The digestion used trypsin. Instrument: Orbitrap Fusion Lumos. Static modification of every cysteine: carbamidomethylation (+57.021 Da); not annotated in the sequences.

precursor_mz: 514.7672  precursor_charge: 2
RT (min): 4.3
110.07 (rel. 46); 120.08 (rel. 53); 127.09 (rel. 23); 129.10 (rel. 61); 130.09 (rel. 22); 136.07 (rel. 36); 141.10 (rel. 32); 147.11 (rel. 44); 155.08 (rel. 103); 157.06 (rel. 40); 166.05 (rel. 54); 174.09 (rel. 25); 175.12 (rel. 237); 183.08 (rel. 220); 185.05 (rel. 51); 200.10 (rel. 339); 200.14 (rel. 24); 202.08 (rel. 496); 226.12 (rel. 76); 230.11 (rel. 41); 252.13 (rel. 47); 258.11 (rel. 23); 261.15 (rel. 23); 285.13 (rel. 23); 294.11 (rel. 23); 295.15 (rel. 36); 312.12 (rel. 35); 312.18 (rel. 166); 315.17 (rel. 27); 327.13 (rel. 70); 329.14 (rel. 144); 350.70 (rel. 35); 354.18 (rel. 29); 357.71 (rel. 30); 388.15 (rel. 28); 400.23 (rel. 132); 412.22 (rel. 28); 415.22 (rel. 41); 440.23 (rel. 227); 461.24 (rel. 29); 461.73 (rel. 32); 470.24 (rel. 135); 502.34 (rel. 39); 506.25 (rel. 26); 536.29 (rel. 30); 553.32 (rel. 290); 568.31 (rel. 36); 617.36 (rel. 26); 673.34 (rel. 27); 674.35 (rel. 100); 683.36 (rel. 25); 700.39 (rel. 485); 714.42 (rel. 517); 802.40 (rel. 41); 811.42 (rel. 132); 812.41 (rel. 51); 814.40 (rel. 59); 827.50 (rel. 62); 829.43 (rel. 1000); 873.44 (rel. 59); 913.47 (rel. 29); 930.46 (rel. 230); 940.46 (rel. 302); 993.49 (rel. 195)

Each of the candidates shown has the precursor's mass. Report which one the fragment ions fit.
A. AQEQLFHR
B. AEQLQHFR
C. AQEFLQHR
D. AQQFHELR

The answer is C.

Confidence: confident
Matched peaks: 829.43 = y6; 700.39 = y5; 200.10 = b2; 940.46 = y7-NH3; 553.32 = y4; 175.12 = y1; 440.23 = y3; 183.08 = b2-NH3; 312.18 = y2; 329.14 = b3; 470.24 = y7-H2O++; 811.42 = y6-H2O; 120.08 = imm(F); 812.41 = y6-NH3; 110.07 = imm(H); 230.11 = int. QE-CO; 415.22 = y6++; 295.15 = y2-NH3; 312.12 = b3-NH3; 350.70 = y5++; 536.29 = y4-NH3; 506.25 = precursor-NH3++; 683.36 = y5-NH3; 258.11 = int. QE